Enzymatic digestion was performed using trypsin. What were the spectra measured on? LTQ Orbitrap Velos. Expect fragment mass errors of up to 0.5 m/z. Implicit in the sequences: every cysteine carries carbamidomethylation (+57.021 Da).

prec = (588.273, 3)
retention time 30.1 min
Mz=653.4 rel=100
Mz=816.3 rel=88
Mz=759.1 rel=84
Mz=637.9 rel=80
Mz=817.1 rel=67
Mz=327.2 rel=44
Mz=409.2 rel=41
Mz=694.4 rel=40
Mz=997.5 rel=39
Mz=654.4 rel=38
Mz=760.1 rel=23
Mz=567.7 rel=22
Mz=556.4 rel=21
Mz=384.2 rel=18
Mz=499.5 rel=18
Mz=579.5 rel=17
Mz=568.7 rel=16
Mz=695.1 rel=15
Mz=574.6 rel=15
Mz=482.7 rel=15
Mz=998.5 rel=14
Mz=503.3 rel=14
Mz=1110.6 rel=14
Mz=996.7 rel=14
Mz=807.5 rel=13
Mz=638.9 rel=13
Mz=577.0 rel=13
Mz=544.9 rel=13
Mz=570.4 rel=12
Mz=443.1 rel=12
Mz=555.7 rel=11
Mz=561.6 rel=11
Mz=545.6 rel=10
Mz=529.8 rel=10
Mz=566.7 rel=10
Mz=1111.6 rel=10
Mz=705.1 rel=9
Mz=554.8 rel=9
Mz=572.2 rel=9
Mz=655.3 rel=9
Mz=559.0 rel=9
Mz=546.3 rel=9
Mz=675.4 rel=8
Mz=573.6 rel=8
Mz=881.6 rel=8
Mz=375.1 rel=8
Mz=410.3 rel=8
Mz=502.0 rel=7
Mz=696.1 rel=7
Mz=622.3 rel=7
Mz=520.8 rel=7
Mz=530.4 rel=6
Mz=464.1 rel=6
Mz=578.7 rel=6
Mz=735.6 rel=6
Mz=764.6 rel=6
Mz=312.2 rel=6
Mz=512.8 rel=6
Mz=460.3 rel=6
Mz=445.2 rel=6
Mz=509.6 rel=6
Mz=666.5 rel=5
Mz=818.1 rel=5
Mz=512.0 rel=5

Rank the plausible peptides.
MDEISEYELPFPHR (0.99)

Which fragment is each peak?
312.2 is y2 +HR, 409.2 is y3 +P, 556.4 is y4 +F, 653.4 is y5 +P, 327.2 is y5++, 529.8 is y8++ +YEL, 637.9 is y10++ +SE, 694.4 is y11++ +I, 759.1 is y12++ +E, 816.3 is y13++ +D, 544.9 is y13+++, 997.5 is b8, 499.5 is b8++, 1110.6 is b9 +L, 555.7 is b9++, 807.5 is y13-H2O++, 410.3 is y3 13C, 654.4 is y5 13C, 998.5 is b8 13C, 1111.6 is b9 13C